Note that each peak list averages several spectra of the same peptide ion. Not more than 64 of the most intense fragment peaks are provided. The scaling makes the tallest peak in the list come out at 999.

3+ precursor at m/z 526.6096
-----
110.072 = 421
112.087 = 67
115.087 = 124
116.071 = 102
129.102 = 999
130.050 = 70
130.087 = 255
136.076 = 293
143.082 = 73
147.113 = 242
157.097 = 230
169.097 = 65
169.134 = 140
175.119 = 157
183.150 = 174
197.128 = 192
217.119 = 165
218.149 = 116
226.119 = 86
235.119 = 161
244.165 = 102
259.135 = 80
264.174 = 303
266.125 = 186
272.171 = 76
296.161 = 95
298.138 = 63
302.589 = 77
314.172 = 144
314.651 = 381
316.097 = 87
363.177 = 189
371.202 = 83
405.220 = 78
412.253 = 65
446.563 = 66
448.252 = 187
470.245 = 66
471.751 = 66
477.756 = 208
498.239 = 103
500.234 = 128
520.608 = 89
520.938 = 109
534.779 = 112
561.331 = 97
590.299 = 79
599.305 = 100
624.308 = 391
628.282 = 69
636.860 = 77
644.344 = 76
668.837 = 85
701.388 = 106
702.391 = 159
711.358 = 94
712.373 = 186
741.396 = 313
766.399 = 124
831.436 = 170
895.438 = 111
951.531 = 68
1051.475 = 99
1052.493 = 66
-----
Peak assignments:
y1	175.12
y2	272.17
y4^2	264.17
y8^2	477.76
y9^2	534.78
y10^2	599.31
b5	624.31
b9	1051.48
y6-NH3	712.37
y10-H2O^2	590.30
y11-NH3^2	668.84
a2	197.13
prec-H2O^3	520.61
prec-NH3^3	520.94
DRV internal	371.20
immonium R-NH3	112.09
b9 13C	1052.49
Peptide call: E[-18.0106]IRENPQSDRVPR
Assignment confidence: 0.99
Also possible: nothing close
Chemical formula: C65H108N24O22
Explained intensity: 25%

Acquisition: The sample under study is from Escherichia coli. These are HCD spectra.